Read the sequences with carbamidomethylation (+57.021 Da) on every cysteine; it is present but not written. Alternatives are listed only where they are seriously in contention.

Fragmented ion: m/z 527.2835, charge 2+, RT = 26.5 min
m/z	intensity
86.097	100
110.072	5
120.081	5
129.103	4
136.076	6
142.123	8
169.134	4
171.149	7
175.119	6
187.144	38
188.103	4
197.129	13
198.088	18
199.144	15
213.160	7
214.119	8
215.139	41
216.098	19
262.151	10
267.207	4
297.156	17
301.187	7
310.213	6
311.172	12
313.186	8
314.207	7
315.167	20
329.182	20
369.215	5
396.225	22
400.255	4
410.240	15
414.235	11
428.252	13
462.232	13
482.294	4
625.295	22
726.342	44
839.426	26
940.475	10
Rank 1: LTITYAESR
Confidence in the match: near certain
Modified residues: none; Elemental formula: C46H76N12O16; Error: +2.1 ppm; Share of listed intensity explained: 55%; Cleavages seen: 7 of 8; Protein match: DNA helicase II (uvrD, A0A6L9JIE3); Protein positions: 613-621; Organism: Photorhabdus laumondii; Neutral mass: 1052.552 Da; Order not fixed by the main ion series: A6-E7
Fragment assignments:
86.097 → immonium L/I
136.076 → immonium Y
175.119 → y1
187.144 → a2
197.129 → b2-H2O
215.139 → b2
262.151 → y2
310.213 → b3-H2O
462.232 → y4
625.295 → y5
726.342 → y6
839.426 → y7
940.475 → y8

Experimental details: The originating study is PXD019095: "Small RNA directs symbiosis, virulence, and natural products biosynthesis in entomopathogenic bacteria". organism=Photorhabdus laumondii. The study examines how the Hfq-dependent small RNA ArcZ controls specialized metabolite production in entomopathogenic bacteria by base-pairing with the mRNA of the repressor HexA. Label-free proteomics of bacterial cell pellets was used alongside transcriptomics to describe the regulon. Digestion enzyme: trypsin. Which instrument? Q Exactive.